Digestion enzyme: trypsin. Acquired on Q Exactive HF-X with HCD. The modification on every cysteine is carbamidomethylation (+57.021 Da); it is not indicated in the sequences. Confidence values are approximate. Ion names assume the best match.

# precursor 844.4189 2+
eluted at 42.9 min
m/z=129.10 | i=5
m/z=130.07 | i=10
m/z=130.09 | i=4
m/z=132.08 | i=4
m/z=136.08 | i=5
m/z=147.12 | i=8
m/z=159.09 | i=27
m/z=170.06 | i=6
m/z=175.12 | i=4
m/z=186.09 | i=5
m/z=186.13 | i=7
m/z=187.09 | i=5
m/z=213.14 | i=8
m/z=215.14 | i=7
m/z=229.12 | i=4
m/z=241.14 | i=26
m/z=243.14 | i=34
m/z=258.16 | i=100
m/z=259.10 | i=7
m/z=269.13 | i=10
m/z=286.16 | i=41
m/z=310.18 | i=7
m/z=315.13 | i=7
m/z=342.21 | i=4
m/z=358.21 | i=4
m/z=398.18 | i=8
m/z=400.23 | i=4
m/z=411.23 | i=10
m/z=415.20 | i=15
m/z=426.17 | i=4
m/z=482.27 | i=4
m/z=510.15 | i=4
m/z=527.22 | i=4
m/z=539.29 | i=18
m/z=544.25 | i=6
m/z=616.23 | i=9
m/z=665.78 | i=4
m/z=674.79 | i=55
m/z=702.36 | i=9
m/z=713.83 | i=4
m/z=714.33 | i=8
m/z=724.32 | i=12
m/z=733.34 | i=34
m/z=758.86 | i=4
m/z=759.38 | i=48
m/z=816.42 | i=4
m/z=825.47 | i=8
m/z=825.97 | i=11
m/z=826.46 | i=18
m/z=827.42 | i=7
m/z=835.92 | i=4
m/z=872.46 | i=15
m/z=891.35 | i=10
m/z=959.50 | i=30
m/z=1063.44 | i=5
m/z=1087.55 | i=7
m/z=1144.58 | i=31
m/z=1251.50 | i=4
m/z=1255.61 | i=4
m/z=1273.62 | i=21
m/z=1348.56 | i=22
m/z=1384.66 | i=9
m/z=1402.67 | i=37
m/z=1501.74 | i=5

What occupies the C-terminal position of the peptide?
K, that is, lysine.

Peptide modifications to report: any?
Negative.

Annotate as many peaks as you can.
129.10 y1-H2O; 130.09 y1-NH3; 136.08 Y immonium; 147.12 y1; 159.09 W immonium; 186.09 int GQ; 229.12 int VE; 258.16 a2; 259.10 int EE; 286.16 b2; 310.18 y2; 315.13 int EGQ; 411.23 y3; 415.20 b3; 482.27 y4; 539.29 y5; 544.25 b4; 702.36 y6; 759.38 y7; 872.46 y8; 959.50 y9; 1087.55 y10; 1144.58 y11; 1255.61 y12-H2O; 1273.62 y12; 1384.66 y13-H2O; 1402.67 y13; 1501.74 y14

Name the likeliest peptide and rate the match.
- WVEEGQSIGYGATYK	0.90

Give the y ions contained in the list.
y1, y2, y3, y4, y5, y6, y7, y8, y9, y10, y11, y12, y13 and y14.

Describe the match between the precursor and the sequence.
Calc. m/z 844.4018, error +20.3 ppm.